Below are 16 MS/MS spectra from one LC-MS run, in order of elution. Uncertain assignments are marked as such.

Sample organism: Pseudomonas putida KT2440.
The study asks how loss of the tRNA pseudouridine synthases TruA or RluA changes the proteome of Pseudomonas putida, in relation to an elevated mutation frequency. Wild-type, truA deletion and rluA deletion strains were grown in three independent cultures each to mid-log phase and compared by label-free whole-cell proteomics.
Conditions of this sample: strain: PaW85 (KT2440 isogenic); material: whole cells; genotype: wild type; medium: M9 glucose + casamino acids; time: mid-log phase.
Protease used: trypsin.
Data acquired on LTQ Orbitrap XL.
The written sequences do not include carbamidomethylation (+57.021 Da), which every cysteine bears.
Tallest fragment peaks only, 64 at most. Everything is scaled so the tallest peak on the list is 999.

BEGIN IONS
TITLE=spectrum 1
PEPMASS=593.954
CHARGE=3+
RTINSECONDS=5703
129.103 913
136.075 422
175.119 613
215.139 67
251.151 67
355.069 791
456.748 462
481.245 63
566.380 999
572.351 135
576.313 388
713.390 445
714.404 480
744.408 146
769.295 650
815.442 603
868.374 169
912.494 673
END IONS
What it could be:
#1 HIGADCDVPAGDIGVGAR (0.90)
Matched peaks:
175.119 y1
251.151 b2
456.748 y10++
572.351 y6
744.408 y8
769.295 b7
815.442 y9
868.374 b8
912.494 y10

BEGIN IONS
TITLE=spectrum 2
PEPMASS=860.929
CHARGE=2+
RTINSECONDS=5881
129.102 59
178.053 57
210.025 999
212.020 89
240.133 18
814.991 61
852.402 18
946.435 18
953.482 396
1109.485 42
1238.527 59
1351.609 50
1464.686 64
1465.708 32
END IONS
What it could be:
#1 KQLLEYDDVANEQR (0.90)
Matched peaks:
240.133 b2-NH3
1109.485 y9
1238.527 y10
1351.609 y11
1464.686 y12

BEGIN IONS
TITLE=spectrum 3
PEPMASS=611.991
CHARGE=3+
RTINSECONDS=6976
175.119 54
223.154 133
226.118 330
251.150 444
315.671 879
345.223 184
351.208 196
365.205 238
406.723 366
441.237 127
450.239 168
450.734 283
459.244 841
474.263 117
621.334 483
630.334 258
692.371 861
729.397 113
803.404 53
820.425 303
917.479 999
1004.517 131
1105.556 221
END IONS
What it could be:
#1 HIIHEVTSPQAFEGLR (0.99)
Matched peaks:
175.119 y1
223.154 a2
226.118 int(PQ)
251.150 b2
315.671 b5++
345.223 y3
365.205 b6++
406.723 b7-H2O++
450.239 b8-H2O++
450.734 y8-NH3++
459.244 b8++
474.263 y4
621.334 y5
630.334 b5
692.371 y6
729.397 b6
803.404 y7-NH3
820.425 y7
917.479 b8
1004.517 y9
1105.556 y10

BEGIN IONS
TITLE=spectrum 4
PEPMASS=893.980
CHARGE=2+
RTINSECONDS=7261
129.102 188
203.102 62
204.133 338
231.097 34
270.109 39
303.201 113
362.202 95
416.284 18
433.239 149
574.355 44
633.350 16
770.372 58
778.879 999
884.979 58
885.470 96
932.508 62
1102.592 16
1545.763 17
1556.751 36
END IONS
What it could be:
#1 KLAEENGIDLATVAGTGK (0.85)
Matched peaks:
129.102 y1-H2O
204.133 y2
362.202 y4
433.239 y5
633.350 y7
884.979 prec-H2O++
885.470 prec-NH3++
932.508 y10
1102.592 y12
1545.763 y16

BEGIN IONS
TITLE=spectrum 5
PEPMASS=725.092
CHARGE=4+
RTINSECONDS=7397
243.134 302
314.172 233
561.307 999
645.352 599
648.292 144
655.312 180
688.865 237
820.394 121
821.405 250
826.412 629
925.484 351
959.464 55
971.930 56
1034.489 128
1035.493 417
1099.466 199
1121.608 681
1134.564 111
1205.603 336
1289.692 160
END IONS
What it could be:
#1 VGDQDTGPNTGGMGAYSPAPVVTADVHQR (0.60)
Matched peaks:
561.307 y10++
645.352 y12++
688.865 y13++
826.412 y7
925.484 y8
1099.466 b12
1121.608 y10
1289.692 y12

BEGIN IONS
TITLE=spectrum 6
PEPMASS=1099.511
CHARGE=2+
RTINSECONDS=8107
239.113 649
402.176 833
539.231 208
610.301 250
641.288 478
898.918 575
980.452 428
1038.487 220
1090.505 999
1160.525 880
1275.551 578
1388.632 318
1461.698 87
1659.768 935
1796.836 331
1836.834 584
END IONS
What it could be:
#1 THYHGTLIDGTVFDSSYER (0.90)
Matched peaks:
239.113 b2
402.176 b3
539.231 b4
641.288 y5
898.918 y16++
980.452 y17++
1038.487 b9
1090.505 prec-H2O++
1160.525 y10
1275.551 y11
1388.632 y12
1659.768 y15
1796.836 y16

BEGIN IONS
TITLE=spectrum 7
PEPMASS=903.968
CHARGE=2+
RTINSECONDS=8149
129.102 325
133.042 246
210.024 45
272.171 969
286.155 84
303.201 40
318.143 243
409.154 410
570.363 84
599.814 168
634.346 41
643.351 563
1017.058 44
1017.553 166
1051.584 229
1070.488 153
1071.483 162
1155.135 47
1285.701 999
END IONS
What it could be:
#1 TFCIPHGGGGPGVGPIGVK (0.90)
Matched peaks:
129.102 y1-H2O
133.042 immonium C(cam)
303.201 y3
409.154 b3
570.363 y6
643.351 y15++
1051.584 y13
1285.701 y15

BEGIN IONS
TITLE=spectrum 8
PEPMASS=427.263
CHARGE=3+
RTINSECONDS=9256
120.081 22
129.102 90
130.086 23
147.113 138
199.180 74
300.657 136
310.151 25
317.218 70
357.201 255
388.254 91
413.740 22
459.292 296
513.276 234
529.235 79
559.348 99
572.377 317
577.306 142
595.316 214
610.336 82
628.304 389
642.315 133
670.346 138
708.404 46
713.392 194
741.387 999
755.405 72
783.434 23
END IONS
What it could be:
#1 THALTAILAAGLK (0.99)
Matched peaks:
129.102 y1-H2O
130.086 y1-NH3
147.113 y1
310.151 b3
317.218 y3
388.254 y4
459.292 y5
572.377 y6
577.306 b6-H2O
595.316 b6
708.404 b7

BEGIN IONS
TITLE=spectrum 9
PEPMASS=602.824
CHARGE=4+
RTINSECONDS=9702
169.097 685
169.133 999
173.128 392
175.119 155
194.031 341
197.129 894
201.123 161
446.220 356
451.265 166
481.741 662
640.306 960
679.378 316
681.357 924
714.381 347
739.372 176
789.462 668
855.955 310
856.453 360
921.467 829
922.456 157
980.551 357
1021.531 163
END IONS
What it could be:
#1 APVVTVMGHVDHGKTSLLDYIR (0.90)
Matched peaks:
169.097 b2
169.133 int(PV-CO)
173.128 int(VT-CO)
175.119 y1
197.129 int(PV)
201.123 int(VT)
451.265 y3
679.378 y5
681.357 y18+++
714.381 y19+++
855.955 y15++
856.453 b17-H2O++
921.467 y16++
980.551 y8
1021.531 y18++

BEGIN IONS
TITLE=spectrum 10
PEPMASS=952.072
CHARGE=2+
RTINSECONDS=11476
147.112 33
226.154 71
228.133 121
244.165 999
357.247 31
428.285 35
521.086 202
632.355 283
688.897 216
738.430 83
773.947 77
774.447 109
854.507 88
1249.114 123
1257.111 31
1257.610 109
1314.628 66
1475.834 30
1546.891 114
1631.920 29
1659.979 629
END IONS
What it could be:
#1 LPLRINEELGAGLVALPK (0.90)
Matched peaks:
147.112 y1
226.154 y2-H2O
228.133 int(IN)
244.165 y2
357.247 y3
428.285 y4
632.355 b12++
688.897 b13++
738.430 b14++
773.947 b15++
774.447 b15++ iso1
1546.891 b15
1659.979 b16

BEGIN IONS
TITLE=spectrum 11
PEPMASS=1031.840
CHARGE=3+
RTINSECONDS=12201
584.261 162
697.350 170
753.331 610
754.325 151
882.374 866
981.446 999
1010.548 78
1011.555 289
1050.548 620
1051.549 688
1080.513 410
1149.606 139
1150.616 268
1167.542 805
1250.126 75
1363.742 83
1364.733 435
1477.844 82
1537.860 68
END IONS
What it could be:
#1 VGKEGVITVEEGSGLDNELSVVEGMQFDR (0.60)
Matched peaks:
753.331 y6
882.374 y7
981.446 y8
1080.513 y9
1167.542 y10

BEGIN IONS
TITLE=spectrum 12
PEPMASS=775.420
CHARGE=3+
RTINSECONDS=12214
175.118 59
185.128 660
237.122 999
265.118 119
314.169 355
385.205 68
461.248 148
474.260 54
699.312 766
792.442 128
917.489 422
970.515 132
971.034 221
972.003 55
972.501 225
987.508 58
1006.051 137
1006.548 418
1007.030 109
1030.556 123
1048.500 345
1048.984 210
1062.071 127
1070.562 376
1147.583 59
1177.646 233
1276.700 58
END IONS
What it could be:
#1 ALEAVEQHGIVFIDEIDKVAK (0.90)
Matched peaks:
185.128 b2
314.169 b3
385.205 b4
792.442 y14++
917.489 y8
970.515 y17++
1006.051 y18++
1030.556 y9
1062.071 y19-NH3++
1070.562 y19++
1147.583 b11
1177.646 y10
1276.700 y11

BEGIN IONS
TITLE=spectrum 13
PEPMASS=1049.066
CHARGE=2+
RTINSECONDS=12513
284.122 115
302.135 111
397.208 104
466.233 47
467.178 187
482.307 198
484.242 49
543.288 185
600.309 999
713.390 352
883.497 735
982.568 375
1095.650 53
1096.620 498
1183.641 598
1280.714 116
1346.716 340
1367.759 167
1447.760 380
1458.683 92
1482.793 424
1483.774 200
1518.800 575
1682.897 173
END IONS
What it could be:
#1 DVSLSIDSGQIVGLLGPNGAGK (0.99)
Matched peaks:
284.122 b3-H2O
302.135 b3
397.208 b4-H2O
484.242 b5-H2O
543.288 y6
600.309 y7
713.390 y8
883.497 y10
982.568 y11
1095.650 y12
1280.714 y14
1367.759 y15
1482.793 y16
1682.897 y18
Further peaks fit a co-eluting peptide: SSEYIATYSPEQLFPIPR [z=2] - b4 467.178, y4 482.307, y9 1096.620, y10 1183.641, y11 1346.716, y12 1447.760, y13 1518.800

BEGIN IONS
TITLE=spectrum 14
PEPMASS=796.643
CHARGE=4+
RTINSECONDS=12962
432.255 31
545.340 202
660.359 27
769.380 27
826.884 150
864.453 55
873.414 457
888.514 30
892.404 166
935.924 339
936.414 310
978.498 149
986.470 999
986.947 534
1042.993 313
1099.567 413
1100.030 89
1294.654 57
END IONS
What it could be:
#1 KMEGLGAGEILLTSMDQDGMKNGFDLGVTR (0.90)
Matched peaks:
432.255 y4
545.340 y5
660.359 y6
769.380 y14++
826.884 y15++
864.453 y8
873.414 b9
892.404 y16++
935.924 y17++
978.498 y9
1042.993 y19++
1099.567 b11
1294.654 y12

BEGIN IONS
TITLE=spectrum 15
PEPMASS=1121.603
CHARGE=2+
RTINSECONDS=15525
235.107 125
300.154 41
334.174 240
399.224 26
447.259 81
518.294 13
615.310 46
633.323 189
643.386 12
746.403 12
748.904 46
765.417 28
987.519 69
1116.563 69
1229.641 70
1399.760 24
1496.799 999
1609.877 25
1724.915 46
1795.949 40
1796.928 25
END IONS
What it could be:
#1 SFVIADIPGLIEGASEGAGLGIR (0.99)
Matched peaks:
235.107 b2
300.154 int(IAD)
334.174 b3
399.224 int(VIAD)
447.259 b4
518.294 b5
615.310 b6-H2O
633.323 b6
643.386 y7
746.403 b7
748.904 y16++
987.519 y11
1116.563 y12
1229.641 y13
1399.760 y15
1496.799 y16
1609.877 y17
1724.915 y18
1795.949 y19

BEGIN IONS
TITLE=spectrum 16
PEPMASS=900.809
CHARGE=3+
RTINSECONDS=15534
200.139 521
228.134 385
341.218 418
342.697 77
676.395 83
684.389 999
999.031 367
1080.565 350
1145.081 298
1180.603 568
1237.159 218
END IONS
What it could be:
#1 NLLAEYGCSLLDVINILDPQAGRR (0.90)
Matched peaks:
200.139 a2
228.134 b2
341.218 b3
342.697 y6++
676.395 y12++
684.389 y6
999.031 y18++
1080.565 y19++
1145.081 y20++
1180.603 y21++